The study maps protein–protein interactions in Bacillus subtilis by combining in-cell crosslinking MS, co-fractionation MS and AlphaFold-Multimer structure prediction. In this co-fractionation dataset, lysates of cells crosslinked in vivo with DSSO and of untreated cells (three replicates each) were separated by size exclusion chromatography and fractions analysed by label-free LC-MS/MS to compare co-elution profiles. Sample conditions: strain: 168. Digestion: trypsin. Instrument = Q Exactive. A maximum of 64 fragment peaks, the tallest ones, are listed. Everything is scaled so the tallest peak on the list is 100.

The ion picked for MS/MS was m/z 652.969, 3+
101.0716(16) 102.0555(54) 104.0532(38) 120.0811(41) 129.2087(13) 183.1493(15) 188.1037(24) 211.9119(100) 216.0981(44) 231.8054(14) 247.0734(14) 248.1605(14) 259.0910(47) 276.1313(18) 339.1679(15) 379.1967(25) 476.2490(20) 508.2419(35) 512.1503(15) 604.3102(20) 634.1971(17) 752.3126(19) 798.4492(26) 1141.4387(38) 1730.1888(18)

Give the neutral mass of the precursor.
First m/z − 1.00728, then × 3: 1955.885 Da.

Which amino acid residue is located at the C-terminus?
Lysine, written K.

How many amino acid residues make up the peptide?
Its length is 16 residues.

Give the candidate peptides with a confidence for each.
NTLFQVIEEMDEEMTK
P(correct): 0.99

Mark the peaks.
m/z 248.1605: y2
m/z 379.1967: y3
m/z 508.2419: y4
m/z 752.3126: y6
m/z 1141.4387: y9
m/z 216.0981: b2
m/z 476.2490: b4
m/z 604.3102: b5
m/z 798.4492: b7-H2O
m/z 188.1037: a2
m/z 247.0734: internal MD
m/z 259.0910: internal EE
m/z 101.0716: immonium Q
m/z 102.0555: immonium E
m/z 104.0532: immonium M
m/z 120.0811: immonium F

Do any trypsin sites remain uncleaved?
No.

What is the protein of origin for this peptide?
Chromosome partition protein Smc (smc, P51834), residues 1016 to 1031.

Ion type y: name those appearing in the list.
y2, y3, y4, y6 and y9.